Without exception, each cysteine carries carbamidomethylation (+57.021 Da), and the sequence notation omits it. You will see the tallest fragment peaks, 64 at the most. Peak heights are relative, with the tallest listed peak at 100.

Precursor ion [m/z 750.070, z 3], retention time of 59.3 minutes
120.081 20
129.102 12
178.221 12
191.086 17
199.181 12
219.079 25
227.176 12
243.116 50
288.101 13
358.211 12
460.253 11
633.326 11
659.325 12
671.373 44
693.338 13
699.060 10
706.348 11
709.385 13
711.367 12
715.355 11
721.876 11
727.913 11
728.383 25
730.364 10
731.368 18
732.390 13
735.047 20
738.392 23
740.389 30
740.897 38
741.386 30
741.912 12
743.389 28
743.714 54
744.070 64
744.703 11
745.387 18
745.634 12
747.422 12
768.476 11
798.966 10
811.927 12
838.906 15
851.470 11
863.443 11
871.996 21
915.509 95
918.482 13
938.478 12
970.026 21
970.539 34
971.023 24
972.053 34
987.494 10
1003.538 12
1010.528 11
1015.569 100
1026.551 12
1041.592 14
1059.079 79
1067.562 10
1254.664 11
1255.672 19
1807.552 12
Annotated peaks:
768.476 y6
1255.672 y10
741.912 y12^2 +NI
871.996 y14^2 +FL
915.509 y15^2 +S
972.053 y16^2 +L
1015.569 y17^2 +S
1059.079 y18^2 +S
219.079 b2 +MS
129.102 y1-18
288.101 b3-18
918.482 b16-18^2
191.086 a2
744.070 prec-18^3
120.081 immonium F
Peptide candidates:
1. MSSLSFLNIEKTEILFFTK: fairly confident, 90%
Modifications: none
Chemical formula: C105H166N22O30S
Monoisotopic mass: 2247.1861 Da
Neutral mass: 2247.188 Da

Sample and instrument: Sample details: run type: standard. MS2 fragmentation method: HCD. These are synthetic peptides, not a digest.